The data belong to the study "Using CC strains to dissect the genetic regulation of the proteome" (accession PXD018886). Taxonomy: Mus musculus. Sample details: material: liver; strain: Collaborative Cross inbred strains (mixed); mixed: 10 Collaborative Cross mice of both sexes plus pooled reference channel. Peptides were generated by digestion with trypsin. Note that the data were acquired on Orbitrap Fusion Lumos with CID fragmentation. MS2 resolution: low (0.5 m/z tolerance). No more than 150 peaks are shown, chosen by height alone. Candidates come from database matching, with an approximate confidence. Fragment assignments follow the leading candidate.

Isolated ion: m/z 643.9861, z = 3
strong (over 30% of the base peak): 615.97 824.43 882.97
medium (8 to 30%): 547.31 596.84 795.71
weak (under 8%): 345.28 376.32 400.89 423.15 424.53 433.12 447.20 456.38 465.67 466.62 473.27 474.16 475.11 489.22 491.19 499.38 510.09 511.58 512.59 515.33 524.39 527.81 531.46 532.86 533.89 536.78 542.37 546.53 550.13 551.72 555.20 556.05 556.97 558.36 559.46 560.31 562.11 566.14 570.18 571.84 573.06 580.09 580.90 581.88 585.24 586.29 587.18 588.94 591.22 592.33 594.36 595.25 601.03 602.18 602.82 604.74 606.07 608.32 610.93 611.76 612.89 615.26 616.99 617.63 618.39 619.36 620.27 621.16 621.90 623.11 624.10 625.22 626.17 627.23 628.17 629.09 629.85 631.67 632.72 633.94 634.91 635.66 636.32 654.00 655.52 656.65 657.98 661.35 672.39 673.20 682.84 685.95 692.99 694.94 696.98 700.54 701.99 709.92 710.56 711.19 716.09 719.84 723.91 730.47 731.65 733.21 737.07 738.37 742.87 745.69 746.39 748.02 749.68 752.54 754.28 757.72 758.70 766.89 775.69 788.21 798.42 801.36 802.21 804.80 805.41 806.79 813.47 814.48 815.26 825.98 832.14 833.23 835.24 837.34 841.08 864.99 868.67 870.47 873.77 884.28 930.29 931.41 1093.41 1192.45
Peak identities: 510.09 -> y5, 738.37 -> y7 +VE, 837.34 -> y8 +V, 473.27 -> b2 +[+229.1629]-WG, 602.18 -> b3 +E, 801.36 -> b6 +AGA, 930.29 -> b7 +E, 1093.41 -> b8 +Y, 547.31 -> b8^2, 1192.45 -> b9 +V, 596.84 -> b9^2, 882.97 -> b15^2, 795.71 -> b13-H2O^2, 824.43 -> b14-H2O^2, 802.21 -> b6 M+1, 931.41 -> b7 M+1
Peptide: [+229.1629]-WGEAGAEYVVESTGVF 90%
Backbone bonds with an ion: 8 of 15
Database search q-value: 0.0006
Precursor neutral mass: 1928.936 Da
Peptide ends: one end was not made by the enzyme
Order taken from the database: W1-G2, A4-A6, V10-E11, S12-V15